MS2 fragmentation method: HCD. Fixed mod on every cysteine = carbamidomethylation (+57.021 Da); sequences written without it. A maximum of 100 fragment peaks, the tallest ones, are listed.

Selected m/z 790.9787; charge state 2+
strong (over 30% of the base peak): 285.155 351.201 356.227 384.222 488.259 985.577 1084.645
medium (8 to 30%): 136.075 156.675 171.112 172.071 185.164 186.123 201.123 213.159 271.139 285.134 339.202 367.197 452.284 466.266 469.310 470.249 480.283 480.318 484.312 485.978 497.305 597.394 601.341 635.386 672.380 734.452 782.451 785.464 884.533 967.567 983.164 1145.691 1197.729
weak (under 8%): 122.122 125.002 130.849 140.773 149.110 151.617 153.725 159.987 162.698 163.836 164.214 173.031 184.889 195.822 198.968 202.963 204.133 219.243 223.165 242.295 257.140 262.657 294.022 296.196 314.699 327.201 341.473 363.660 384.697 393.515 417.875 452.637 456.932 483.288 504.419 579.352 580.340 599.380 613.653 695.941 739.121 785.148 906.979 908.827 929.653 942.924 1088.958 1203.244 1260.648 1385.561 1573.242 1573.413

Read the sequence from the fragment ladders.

Precursor at m/z 790.9787 and 2+, hence neutral mass 1579.943 Da.

Reading from the C-terminal end, the y series starts at water plus a proton (19.018):
y2 204.133: +185.115 = possibly G + K (order not shown)
y3 351.201: +147.068 = F
y4 488.259: +137.058 = H
y5 601.341: +113.082 = L/I
y6 672.380: +71.039 = A
y7 785.464: +113.084 = L/I
y8 884.533: +99.069 = V
y9 985.577: +101.044 = T
y10 1084.645: +99.068 = V
y11 1197.729: +113.084 = L/I
From the last y ion up to MH+: 383.22 = residues not identified by this step

b series, reading in from the N-terminus, initial value a proton (1.007):
b2 171.112: +170.105 = possibly A + V, or G + L/I (order not shown)
b3 285.155: +114.043 = N
b4 384.222: +99.067 = V
b5 497.305: +113.083 = L/I

The steps fix <gap 170.105>NVLVTVLALHF<gap 185.115>, where a mass stands for residues that they leave open. Mass does not tell L from I, so L stands for either.

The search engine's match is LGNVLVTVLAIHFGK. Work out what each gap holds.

LG accounts for the 170.105 gap (calc. 170.106).
GK accounts for the 185.115 gap (calc. 185.116).
Its calculated mass is 1579.945 Da, and the precursor gives 1579.943.

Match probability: 0.99
Peak identities:
- y2, 204.133
- y3, 351.201
- y4, 488.259
- y5, 601.341
- y6, 672.380
- y7, 785.464
- y8, 884.533
- y9, 985.577
- y10, 1084.645
- y11, 1197.729
- b2, 171.112
- b3, 285.155
- b4, 384.222
- b5, 497.305
- y2-H2O, 186.123
- y4-H2O, 470.249
- y9-H2O, 967.567
- b4-NH3, 367.197
- b5-NH3, 480.283
- b6-NH3, 579.352
- a4, 356.227
- a5, 469.310
- internal GN, 172.071
- internal VL-CO, 185.164
- internal VT, 201.123
- internal VL, 213.159
- internal HF-CO, 257.140
- internal GNV, 271.139
- internal HF, 285.134
- internal NVL, 327.201